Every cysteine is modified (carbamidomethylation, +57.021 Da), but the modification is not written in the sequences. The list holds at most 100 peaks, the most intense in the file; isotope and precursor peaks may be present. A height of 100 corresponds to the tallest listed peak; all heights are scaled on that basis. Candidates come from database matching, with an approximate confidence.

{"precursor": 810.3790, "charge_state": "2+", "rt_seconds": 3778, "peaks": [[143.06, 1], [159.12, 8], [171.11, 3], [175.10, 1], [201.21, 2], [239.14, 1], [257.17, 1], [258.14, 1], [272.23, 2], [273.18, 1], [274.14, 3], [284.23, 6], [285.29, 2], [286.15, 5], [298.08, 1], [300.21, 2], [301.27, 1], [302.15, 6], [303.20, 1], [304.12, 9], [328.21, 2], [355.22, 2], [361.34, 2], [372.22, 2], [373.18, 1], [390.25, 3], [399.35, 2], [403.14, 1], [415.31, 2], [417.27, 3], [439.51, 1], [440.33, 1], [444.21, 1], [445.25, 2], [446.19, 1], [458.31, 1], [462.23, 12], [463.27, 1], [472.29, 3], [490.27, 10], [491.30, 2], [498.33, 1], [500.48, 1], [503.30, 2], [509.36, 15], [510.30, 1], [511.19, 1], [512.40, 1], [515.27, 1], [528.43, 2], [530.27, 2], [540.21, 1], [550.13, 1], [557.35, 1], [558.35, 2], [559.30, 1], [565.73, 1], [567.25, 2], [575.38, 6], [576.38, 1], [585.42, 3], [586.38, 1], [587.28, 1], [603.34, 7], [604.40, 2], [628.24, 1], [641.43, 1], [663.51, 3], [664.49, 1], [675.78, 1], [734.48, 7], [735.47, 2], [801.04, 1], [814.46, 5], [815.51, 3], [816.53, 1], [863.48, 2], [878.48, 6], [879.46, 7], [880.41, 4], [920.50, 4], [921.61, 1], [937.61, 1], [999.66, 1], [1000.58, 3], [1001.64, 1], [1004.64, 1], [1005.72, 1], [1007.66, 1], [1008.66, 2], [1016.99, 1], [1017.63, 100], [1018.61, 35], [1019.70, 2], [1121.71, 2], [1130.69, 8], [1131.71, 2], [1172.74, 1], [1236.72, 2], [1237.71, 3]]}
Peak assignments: 159.12 Imm-W; 171.11 b(2)-H2O; 286.15 b(3)-H2O; 304.12 b(3); 372.22 y(3)-H2O; 390.25 y(3); 462.23 a(4); 472.29 b(4)-H2O; 490.27 b(4); 491.30 b(4) iso1; 509.36 y(9) 2+; 575.38 a(5); 585.42 b(5)-H2O; 586.38 b(5)-H2O iso1; 603.34 b(5); 604.40 b(5) iso1; 663.51 y(5); 664.49 y(5) iso1; 734.48 y(6); 735.47 y(6) iso1; 863.48 y(7); 920.50 y(8); 921.61 y(8) iso1; 1000.58 y(9)-NH3; 1001.64 y(9)-NH3 iso1; 1017.63 y(9); 1018.61 y(9) iso1; 1130.69 y(10); 1131.71 y(10) iso1
Putative IDs:
#1 STDWLPGEACISQR	99%
Modifications: only the fixed ones
Formula: C68H106N20O24S
Monoisotopic mass: 1618.7410 Da
Precursor mass error: +1.5 ppm
Bond coverage: 8 of 13
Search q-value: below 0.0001
Organism: Toxoplasma gondii
Residues the ladder does not order: S1-D3, C10-I11, S12-R14

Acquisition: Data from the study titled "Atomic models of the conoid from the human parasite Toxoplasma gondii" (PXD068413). Sample species: Toxoplasma gondii. Digestion of the proteins employed trypsin. Instrument | Orbitrap Eclipse. Low-resolution MS/MS; allow 0.5 m/z on fragment masses.